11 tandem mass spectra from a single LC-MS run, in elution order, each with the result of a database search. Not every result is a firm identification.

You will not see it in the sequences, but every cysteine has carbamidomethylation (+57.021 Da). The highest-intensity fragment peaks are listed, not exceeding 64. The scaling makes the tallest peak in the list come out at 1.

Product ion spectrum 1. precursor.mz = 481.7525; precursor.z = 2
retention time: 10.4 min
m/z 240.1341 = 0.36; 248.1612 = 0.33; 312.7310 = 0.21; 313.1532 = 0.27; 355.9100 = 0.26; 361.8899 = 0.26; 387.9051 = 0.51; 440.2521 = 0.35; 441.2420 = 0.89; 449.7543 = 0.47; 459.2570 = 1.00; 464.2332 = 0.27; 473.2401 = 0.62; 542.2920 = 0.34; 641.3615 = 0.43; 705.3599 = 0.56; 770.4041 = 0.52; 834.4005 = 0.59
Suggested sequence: KEVM(+15.99)PNTK (99%)
Monoisotopic mass: 961.4903 Da
Precursor mass error: +0.2 ppm
Bond coverage: 4 of 7
Measured neutral mass: 961.490 Da
Marked peaks:
459.2570 y4
441.2420 y4-H2O
473.2401 prec-NH3^2
834.4005 y7
705.3599 y6
770.4041 y7-CH4SO
449.7543 prec-CH4SO^2
641.3615 y6-CH4SO
240.1341 b2-H2O
440.2521 b4-CH4SO
542.2920 y5-CH4SO
248.1612 y2
313.1532 internal-PNT

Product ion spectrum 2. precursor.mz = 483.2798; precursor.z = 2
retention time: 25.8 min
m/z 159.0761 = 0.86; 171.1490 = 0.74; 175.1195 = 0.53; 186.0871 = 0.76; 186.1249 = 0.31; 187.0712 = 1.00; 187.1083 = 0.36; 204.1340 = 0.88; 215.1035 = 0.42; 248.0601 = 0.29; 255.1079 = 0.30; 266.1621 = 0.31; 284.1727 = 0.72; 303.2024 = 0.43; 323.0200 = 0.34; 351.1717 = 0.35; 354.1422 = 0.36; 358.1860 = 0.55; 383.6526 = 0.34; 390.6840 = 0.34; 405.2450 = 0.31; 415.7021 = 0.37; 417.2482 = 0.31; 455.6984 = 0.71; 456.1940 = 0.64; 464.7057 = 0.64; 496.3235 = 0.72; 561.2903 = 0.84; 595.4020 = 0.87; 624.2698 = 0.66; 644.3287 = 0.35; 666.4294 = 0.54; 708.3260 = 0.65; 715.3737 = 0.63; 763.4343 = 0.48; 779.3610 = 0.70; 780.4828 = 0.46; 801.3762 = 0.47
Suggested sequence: GGANAVVLHK (99%)
Monoisotopic mass: 964.5454 Da
Precursor mass error: -0.4 ppm
Bond coverage: 5 of 9
Measured neutral mass: 964.545 Da
Marked peaks:
595.4020 y5
186.0871 b3
284.1727 y2
496.3235 y4
666.4294 y6
763.4343 y7-NH3
780.4828 y7
354.1422 b5-NH3
266.1621 y2-H2O

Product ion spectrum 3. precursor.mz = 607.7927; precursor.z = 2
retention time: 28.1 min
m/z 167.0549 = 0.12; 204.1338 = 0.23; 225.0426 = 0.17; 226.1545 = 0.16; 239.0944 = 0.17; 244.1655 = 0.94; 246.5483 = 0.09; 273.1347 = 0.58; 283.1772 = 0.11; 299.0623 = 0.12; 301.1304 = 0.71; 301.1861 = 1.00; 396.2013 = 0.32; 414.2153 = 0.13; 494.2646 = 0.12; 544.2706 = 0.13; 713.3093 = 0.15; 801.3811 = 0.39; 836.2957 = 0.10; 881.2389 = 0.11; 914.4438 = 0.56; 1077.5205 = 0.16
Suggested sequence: HYIAQN(+0.98)GEPGK (98%)
Monoisotopic mass: 1213.5728 Da
Precursor mass error: -1.6 ppm
Bond coverage: 5 of 10
Measured neutral mass: 1213.571 Da
Marked peaks:
301.1861 y3
301.1304 b2
273.1347 a2
914.4438 y9
801.3811 y8
396.2013 b3-H2O
204.1338 y2
1077.5205 y10
713.3093 y7-NH3
414.2153 b3
283.1772 y3-H2O

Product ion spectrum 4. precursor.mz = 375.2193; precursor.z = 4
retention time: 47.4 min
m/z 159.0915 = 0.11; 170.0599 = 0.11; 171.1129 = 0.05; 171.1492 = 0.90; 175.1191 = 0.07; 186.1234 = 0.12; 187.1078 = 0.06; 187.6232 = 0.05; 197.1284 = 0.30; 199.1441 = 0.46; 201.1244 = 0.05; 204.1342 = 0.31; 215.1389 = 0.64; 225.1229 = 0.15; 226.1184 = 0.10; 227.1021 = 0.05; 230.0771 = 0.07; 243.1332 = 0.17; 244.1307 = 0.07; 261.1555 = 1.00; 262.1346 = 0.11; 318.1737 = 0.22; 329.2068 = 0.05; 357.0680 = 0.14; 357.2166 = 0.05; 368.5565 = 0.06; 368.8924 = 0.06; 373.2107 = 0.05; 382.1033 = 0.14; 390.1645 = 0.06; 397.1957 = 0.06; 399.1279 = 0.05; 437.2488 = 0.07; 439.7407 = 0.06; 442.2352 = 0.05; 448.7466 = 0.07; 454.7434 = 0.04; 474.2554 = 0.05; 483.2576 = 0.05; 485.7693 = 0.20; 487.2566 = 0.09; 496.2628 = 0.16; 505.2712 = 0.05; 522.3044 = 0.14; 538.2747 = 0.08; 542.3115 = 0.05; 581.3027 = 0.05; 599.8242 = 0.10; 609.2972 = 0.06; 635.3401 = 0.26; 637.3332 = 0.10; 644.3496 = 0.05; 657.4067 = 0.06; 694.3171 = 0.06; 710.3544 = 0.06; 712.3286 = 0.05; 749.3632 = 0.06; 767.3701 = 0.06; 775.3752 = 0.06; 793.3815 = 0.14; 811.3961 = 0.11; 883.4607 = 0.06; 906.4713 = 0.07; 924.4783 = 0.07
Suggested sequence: VVVDKEHTTIIGGK as its M+2 isotope (99%)
Monoisotopic mass: 1494.8406 Da
Bond coverage: 8 of 13
Measured neutral mass: 1496.848 Da (M+2 peak)
Marked peaks:
261.1555 y3
171.1492 a2
199.1441 b2
204.1342 y2
496.2628 b9-H2O^2
186.1234 y2-H2O
599.8242 y11^2
244.1307 y3-NH3
187.1078 y2-NH3
187.6232 y4^2
542.3115 y10^2
505.2712 b9^2
357.2166 y4-NH3
454.7434 b8^2

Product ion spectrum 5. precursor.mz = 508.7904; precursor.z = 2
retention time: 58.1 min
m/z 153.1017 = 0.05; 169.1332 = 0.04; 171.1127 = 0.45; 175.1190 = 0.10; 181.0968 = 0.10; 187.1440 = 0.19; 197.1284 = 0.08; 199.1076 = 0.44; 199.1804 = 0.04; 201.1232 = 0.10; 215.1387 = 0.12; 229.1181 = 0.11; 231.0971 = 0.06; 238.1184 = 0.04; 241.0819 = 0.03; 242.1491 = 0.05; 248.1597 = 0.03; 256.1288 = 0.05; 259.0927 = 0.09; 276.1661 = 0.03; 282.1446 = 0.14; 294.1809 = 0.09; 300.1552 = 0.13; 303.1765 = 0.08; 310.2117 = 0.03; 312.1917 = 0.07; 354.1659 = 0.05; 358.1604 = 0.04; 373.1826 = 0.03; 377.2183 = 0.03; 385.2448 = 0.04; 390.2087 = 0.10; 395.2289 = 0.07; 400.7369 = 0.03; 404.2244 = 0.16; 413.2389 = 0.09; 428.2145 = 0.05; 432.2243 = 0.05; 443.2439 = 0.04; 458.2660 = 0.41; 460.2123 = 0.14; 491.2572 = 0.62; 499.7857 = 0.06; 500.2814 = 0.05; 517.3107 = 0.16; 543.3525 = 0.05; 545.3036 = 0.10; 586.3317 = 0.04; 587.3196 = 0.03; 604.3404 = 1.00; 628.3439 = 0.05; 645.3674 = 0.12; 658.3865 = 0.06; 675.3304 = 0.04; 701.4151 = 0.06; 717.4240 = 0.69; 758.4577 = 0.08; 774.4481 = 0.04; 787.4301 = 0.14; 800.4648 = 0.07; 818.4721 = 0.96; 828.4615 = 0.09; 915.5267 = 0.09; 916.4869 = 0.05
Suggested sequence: TPTLLTNTR (99%)
Monoisotopic mass: 1015.5662 Da
Precursor mass error: +0.0 ppm
Bond coverage: 8 of 8
Measured neutral mass: 1015.566 Da
Marked peaks:
604.3404 y5
818.4721 y7
717.4240 y6
491.2572 y4
171.1127 a2
199.1076 b2
458.2660 y8^2
187.1440 internal-TL-CO
282.1446 b3-H2O
300.1552 b3
215.1387 internal-TL
175.1190 y1
390.2087 y3
181.0968 b2-H2O
413.2389 b4
294.1809 internal-PTL-H2O
915.5267 y8
197.1284 internal-TL-H2O
395.2289 b4-H2O
800.4648 y7-H2O
312.1917 internal-PTL
499.7857 prec-H2O^2
500.2814 prec-NH3^2
385.2448 a4
586.3317 y5-H2O
276.1661 y2
587.3196 y5-NH3
373.1826 y3-NH3
400.7369 y7-H2O^2

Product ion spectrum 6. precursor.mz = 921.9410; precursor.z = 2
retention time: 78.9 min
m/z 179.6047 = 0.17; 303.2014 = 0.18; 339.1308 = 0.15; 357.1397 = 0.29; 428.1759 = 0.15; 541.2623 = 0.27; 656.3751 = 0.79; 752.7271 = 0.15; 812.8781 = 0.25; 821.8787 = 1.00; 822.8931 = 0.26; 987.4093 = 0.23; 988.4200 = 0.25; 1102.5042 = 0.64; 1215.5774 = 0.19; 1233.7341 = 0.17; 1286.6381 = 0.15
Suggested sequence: LSPGSDAIN(+0.98)DTDPQQVGK (85%)
Monoisotopic mass: 1841.8643 Da
Precursor mass error: +1.7 ppm
Bond coverage: 6 of 17
Measured neutral mass: 1841.867 Da
Marked peaks:
821.8787 y16^2
656.3751 y6
1102.5042 y10
357.1397 internal-PGSD
541.2623 internal-PGSDAI
812.8781 y16-H2O^2
1215.5774 y11
303.2014 y3
428.1759 internal-PGSDA
1286.6381 y12

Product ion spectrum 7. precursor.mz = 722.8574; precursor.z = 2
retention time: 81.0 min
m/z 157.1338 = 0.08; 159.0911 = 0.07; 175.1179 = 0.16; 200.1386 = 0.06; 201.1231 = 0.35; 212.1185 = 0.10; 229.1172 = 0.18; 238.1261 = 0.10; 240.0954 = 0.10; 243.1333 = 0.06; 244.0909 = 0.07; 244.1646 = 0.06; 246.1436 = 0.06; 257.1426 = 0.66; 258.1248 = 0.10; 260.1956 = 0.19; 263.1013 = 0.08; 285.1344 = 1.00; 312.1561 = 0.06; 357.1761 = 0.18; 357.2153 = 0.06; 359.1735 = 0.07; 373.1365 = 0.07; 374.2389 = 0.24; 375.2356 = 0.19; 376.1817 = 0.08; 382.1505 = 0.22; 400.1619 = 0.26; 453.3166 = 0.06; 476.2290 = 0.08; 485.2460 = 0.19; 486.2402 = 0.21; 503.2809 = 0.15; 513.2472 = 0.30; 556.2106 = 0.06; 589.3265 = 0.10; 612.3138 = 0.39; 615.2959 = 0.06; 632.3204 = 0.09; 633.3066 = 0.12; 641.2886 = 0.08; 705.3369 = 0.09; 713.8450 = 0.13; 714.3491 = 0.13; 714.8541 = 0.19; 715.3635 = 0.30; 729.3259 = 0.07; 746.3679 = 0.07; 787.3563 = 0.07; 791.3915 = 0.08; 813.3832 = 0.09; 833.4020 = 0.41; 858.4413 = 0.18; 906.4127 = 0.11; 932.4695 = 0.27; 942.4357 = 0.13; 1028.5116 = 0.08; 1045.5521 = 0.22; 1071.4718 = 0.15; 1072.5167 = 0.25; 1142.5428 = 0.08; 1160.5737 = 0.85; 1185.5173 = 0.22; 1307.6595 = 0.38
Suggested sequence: HFDLVSNEENLK (99%)
Monoisotopic mass: 1443.6994 Da
Precursor mass error: +0.6 ppm
Bond coverage: 10 of 11
Measured neutral mass: 1443.700 Da
Marked peaks:
285.1344 b2
1160.5737 y10
257.1426 a2
833.4020 y7
612.3138 b5
1307.6595 y11
201.1231 internal-DL-CO
513.2472 b4
932.4695 y8
400.1619 b3
374.2389 y3
1185.5173 b10
382.1505 b3-H2O
1045.5521 y9
260.1956 y2
714.8541 prec-NH3^2 iso1
229.1172 internal-DL
357.1761 internal-ENL
1071.4718 b9
503.2809 y4
714.3491 prec-NH3^2
713.8450 prec-H2O^2
942.4357 b8
632.3204 y5
813.3832 b7
1028.5116 y9-NH3
641.2886 b11-NH3^2
263.1013 internal-FD
746.3679 y6
373.1365 internal-NEE
244.0909 internal-NE
357.2153 y3-NH3
615.2959 y5-NH3

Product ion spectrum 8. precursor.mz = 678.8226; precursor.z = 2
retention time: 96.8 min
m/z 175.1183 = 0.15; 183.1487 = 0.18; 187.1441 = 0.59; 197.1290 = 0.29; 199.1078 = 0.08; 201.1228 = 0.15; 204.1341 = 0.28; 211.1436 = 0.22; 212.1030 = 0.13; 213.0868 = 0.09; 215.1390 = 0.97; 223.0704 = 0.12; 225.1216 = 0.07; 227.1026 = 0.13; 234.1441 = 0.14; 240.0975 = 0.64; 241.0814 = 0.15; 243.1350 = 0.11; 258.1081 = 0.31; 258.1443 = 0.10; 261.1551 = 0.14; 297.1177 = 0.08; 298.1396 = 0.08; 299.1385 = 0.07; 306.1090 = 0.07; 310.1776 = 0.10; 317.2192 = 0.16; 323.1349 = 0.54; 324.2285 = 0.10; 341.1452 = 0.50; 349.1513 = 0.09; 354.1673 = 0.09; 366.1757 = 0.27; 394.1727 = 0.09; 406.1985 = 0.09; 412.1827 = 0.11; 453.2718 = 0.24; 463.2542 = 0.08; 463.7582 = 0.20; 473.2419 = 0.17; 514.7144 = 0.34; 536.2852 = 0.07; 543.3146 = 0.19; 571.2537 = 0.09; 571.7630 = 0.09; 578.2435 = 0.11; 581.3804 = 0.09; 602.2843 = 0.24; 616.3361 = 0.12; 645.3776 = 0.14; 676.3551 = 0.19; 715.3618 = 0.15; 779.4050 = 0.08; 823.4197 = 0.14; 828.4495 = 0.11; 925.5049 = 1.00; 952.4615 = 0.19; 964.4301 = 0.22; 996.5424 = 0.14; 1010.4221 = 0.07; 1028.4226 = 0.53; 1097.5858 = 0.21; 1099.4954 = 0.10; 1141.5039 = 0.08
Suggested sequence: VGTM(+15.99)EFAEEISK (75%)
Measured neutral mass: 1355.631 Da
Marked peaks:
952.4615 y8
676.3551 y6
823.4197 y7
234.1441 y2
258.1443 b3
1099.4954 y9
1010.4221 b9

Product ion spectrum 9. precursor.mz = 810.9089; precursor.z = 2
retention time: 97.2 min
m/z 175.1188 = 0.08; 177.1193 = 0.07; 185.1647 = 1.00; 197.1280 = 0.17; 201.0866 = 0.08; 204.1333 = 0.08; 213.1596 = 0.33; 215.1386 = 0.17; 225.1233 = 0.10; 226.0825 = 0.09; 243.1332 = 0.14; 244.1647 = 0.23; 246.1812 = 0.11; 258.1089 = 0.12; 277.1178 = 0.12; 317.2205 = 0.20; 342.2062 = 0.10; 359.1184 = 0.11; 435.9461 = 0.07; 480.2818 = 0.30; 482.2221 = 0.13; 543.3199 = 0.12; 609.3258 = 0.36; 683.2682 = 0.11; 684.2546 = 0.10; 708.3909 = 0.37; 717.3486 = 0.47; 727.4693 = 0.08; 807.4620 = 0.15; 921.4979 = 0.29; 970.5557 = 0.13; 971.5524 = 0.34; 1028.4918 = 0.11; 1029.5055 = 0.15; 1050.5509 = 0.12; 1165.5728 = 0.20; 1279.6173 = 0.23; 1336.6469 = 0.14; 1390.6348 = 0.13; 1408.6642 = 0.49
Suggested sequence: VIENDENVVEYAVK (99%)
Monoisotopic mass: 1619.8043 Da
Precursor mass error: -0.6 ppm
Bond coverage: 11 of 13
Measured neutral mass: 1619.803 Da
Marked peaks:
185.1647 a2
1408.6642 y12
708.3909 y6
609.3258 y5
213.1596 b2
480.2818 y4
921.4979 y8
1279.6173 y11
1165.5728 y10
317.2205 y3
215.1386 internal-IE-CO
807.4620 y7
243.1332 internal-IE
1390.6348 y12-H2O
1050.5509 y9
359.1184 internal-END
246.1812 y2
225.1233 internal-IE-H2O
342.2062 b3

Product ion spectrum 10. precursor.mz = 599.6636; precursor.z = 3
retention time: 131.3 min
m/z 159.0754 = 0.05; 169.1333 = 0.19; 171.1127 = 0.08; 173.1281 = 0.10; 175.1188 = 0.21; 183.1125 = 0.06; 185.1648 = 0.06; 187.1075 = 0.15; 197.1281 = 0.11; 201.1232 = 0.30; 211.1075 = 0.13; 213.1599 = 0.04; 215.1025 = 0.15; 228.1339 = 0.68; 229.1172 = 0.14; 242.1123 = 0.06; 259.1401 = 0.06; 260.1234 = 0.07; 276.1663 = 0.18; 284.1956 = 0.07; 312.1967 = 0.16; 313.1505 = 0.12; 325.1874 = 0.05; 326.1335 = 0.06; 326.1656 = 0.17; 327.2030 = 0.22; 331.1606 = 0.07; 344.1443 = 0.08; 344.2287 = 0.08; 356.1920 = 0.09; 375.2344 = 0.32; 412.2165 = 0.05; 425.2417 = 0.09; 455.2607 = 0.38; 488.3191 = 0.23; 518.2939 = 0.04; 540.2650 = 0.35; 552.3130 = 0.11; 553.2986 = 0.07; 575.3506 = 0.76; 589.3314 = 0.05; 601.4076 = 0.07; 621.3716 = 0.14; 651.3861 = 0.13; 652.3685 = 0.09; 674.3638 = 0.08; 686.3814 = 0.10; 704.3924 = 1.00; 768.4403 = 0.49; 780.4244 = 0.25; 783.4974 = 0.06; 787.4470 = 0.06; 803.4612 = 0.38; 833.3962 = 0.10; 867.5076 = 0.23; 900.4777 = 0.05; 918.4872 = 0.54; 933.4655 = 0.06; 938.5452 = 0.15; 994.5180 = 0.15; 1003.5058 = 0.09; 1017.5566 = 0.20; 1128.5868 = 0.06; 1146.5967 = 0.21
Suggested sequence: VQVQPVEVDVESLVTR (99%)
Monoisotopic mass: 1795.9680 Da
Precursor mass error: +0.6 ppm
Bond coverage: 14 of 15
Measured neutral mass: 1795.969 Da
Marked peaks:
704.3924 y6
575.3506 y5
228.1339 b2
918.4872 y8
455.2607 b4
803.4612 y7
540.2650 internal-PVEVD
375.2344 y3
201.1232 internal-SL
780.4244 b7
488.3191 y4
327.2030 b3
1146.5967 y10
175.1188 y1
1017.5566 y9
169.1333 internal-PV-CO
276.1663 y2
994.5180 b9
187.1075 internal-VD-CO
215.1025 internal-VD
229.1172 internal-VE
651.3861 b6
211.1075 b2-NH3
197.1281 internal-PV
552.3130 b5
686.3814 y6-H2O
173.1281 internal-SL-CO
356.1920 internal-QVQ
425.2417 internal-PVEV
344.1443 internal-EVD
326.1335 internal-EVD-H2O
183.1125 internal-SL-H2O
259.1401 y2-NH3
185.1648 internal-LV-CO
1128.5868 y10-H2O
900.4777 y8-H2O
325.1874 internal-VQP
213.1599 internal-LV

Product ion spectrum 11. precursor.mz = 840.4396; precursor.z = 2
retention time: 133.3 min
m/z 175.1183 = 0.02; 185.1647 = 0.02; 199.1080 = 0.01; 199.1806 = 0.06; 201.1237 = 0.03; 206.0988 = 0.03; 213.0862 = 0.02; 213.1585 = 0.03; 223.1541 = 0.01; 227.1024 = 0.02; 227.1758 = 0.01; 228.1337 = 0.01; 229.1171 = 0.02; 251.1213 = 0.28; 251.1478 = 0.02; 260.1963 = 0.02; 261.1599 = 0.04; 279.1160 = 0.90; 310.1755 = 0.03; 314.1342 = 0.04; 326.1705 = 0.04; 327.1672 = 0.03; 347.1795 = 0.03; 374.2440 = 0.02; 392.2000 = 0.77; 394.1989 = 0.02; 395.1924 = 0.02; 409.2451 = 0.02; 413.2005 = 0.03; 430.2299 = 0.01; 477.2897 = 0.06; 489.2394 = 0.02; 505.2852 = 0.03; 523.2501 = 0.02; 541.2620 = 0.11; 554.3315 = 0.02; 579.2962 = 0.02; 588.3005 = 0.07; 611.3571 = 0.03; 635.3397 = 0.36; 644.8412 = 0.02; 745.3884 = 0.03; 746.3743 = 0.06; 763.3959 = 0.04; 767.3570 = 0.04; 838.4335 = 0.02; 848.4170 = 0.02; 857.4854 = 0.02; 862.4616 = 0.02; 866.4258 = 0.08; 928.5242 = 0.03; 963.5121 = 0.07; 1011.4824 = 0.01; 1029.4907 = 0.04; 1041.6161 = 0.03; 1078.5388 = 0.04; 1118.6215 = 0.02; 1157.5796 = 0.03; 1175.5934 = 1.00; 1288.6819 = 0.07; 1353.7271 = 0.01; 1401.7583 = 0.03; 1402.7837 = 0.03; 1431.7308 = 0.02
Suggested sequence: MFLIPDTVQPEVYK (99%)
Monoisotopic mass: 1678.8640 Da
Precursor mass error: +0.4 ppm
Bond coverage: 10 of 13
Measured neutral mass: 1678.865 Da
Marked peaks:
1175.5934 y10
279.1160 b2
392.2000 b3
635.3397 y5
251.1213 a2
541.2620 internal-PDTVQ
963.5121 y8
588.3005 y10^2
1288.6819 y11
199.1806 internal-LI-CO
477.2897 a4
746.3743 y6-NH3
763.3959 y6
326.1705 internal-IPD
261.1599 internal-FL
1078.5388 y9
314.1342 internal-PDT
201.1237 internal-TV
310.1755 y2
745.3884 y6-H2O
1401.7583 y12
413.2005 internal-PDTV
1157.5796 y10-H2O
505.2852 b4
862.4616 y7
213.0862 internal-PD
579.2962 y10-H2O^2
227.1024 internal-PE
644.8412 y11^2
374.2440 internal-FLI
409.2451 y3
229.1171 internal-EV
199.1080 internal-PE-CO
227.1758 internal-LI
228.1337 internal-VQ

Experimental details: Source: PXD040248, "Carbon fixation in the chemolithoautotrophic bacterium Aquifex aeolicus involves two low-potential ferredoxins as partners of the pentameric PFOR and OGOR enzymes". This one is from Aquifex aeolicus. Shotgun proteomic profiling of the chemolithoautotrophic hyperthermophile Aquifex aeolicus grown on hydrogen, thiosulfate and CO2, to check which carbon fixation enzymes (reverse TCA cycle, putative Wood-Ljungdahl-like pathway) are produced. These two runs are duplicate total-protein extracts prepared with the S-Trap method; there is no experimental contrast. The sample: strain: VF5; material: cells; medium: SME mineral medium with thiosulfate under H2/CO2; time: late exponential phase; extract: total protein extract (5% SDS), S-Trap digestion. enzyme=trypsin. Instrument: Q Exactive (fragmentation by HCD).